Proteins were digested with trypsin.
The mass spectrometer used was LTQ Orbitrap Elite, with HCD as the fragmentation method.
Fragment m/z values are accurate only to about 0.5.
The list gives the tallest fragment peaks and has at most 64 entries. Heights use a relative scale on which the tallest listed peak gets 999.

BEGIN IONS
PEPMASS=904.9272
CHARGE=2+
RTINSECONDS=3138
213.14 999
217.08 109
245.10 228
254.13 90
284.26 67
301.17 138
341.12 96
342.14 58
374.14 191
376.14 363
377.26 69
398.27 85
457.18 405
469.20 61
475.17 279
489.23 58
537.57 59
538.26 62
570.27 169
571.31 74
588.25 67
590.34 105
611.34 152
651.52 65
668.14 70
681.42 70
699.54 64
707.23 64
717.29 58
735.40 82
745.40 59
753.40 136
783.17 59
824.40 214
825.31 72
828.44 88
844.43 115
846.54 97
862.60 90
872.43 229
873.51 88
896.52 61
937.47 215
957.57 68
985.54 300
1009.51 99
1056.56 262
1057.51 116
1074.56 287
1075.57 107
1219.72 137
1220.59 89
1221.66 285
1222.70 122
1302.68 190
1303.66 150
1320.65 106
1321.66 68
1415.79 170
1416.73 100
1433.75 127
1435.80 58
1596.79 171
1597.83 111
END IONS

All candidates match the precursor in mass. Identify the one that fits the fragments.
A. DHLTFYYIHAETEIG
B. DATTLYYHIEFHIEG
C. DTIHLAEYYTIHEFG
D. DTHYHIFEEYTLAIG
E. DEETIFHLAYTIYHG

Answer: E (DEETIFHLAYTIYHG).

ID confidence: 99%
Peak identities:
- y2, 213.14
- a2, 217.08
- b2, 245.10
- b3, 374.14
- y3, 376.14
- y3+i, 377.26
- b4-H2O, 457.18
- y8²⁺, 469.20
- b4, 475.17
- y4, 489.23
- y9²⁺, 538.26
- b5-H2O, 570.27
- b5, 588.25
- y5, 590.34
- y10²⁺, 611.34
- y11²⁺, 668.14
- a6, 707.23
- b6-H2O, 717.29
- b6, 735.40
- y6, 753.40
- y13²⁺, 783.17
- y7, 824.40
- y7+i, 825.31
- a7, 844.43
- b7, 872.43
- b7+i, 873.51
- y8, 937.47
- a8, 957.57
- b8, 985.54
- b9, 1056.56
- b9+i, 1057.51
- y9, 1074.56
- y9+i, 1075.57
- b10, 1219.72
- b10+i, 1220.59
- y10, 1221.66
- y10+i, 1222.70
- b11-H2O, 1302.68
- b11-H2O+i, 1303.66
- b11, 1320.65
- b11+i, 1321.66
- b12-H2O, 1415.79
- b12-H2O+i, 1416.73
- b12, 1433.75
- y12, 1435.80
- b13, 1596.79
- b13+i, 1597.83